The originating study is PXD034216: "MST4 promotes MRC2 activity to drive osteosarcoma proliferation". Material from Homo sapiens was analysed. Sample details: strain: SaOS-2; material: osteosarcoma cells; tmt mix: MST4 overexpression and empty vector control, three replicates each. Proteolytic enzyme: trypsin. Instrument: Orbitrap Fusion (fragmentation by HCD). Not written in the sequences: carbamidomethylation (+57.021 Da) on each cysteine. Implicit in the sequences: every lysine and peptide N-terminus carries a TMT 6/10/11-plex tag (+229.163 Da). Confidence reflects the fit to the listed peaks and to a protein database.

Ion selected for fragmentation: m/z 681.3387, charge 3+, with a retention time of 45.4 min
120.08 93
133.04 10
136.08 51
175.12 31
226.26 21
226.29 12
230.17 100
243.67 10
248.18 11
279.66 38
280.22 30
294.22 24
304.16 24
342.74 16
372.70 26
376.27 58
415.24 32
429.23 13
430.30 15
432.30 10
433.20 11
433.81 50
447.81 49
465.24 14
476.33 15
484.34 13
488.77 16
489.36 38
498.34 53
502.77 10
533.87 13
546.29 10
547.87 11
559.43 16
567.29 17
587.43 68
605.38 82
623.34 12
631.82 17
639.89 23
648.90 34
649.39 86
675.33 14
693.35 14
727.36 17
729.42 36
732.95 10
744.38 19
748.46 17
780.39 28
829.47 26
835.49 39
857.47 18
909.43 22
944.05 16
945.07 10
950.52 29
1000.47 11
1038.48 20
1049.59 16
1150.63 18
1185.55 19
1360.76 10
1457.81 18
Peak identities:
175.12 → y1 +R
304.16 → y2 +E
433.20 → y3 +E
546.29 → y4 +I
693.35 → y5 +F
780.39 → y6 +S
909.43 → y7 +E
1038.48 → y8 +E
1185.55 → y9 +F
279.66 → b3^2+ +RGD
744.38 → b5 +EG
372.70 → b5^2+
857.47 → b6 +I
429.23 → b6^2+
502.77 → b7^2+ +F
567.29 → b8^2+ +E
631.82 → b9^2+ +E
675.33 → b10^2+ +S
727.36 → b5-NH3
829.47 → a6
120.08 → imm(F)
230.17 → cleaved tag
Leading candidate: RGDEGIFEESFIEER (99%)
Molecular formula: C86[13C]4H137N22[15N]O31
Cleavages seen: 11 of 14
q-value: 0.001
Species: Homo sapiens
Observed mass: 2040.994 Da
Termini: one end was not made by the enzyme